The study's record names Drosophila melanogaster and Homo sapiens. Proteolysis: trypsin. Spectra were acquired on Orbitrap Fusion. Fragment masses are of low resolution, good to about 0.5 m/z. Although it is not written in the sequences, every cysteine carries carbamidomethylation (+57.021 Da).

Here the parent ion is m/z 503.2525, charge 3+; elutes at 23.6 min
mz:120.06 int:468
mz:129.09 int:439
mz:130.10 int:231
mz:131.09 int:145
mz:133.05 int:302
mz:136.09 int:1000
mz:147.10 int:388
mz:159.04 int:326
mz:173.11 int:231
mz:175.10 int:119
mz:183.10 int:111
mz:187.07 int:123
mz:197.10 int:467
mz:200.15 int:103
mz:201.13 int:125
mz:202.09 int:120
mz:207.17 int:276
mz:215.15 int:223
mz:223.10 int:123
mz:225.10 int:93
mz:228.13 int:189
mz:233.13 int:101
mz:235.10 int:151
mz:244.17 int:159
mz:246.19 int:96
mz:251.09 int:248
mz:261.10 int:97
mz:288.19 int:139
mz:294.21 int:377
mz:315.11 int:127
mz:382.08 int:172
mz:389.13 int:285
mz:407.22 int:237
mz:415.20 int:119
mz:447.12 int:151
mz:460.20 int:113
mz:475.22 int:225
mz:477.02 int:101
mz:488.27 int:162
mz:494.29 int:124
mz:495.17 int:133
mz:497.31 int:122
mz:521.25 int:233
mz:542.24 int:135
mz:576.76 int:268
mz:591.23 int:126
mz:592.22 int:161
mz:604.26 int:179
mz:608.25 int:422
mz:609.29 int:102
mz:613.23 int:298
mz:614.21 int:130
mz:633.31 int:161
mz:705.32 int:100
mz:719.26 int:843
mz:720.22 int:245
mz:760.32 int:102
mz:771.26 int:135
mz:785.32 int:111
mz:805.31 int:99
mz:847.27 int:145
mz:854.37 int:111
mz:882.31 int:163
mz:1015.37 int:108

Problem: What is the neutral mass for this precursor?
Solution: Take the m/z, subtract 1.00728, multiply what remains by 3, and you get 1506.736 Da.

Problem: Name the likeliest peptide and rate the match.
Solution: EILHEDYSNLFK
Probability: 0.99

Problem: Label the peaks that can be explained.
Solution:
120.06 Imm-F
129.09 y1-H2O
136.09 Imm-Y
147.10 y1
215.15 a2
225.10 b2-H2O
261.10 y4++
294.21 y2
407.22 y3
475.22 b4-H2O
494.29 b8++
497.31 precursor-H2O+++
521.25 y4
542.24 b9-H2O++
576.76 y9++
591.23 y5-NH3
604.26 b5-H2O
608.25 y5
609.29 y5 13C
633.31 y10++
719.26 b6-H2O
720.22 b6-H2O 13C
1015.37 y8

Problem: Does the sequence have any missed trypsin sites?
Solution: Missed sites: 0.

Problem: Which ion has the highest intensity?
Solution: mz=136.09; ion=Imm-Y; description=the immonium ion of tyrosine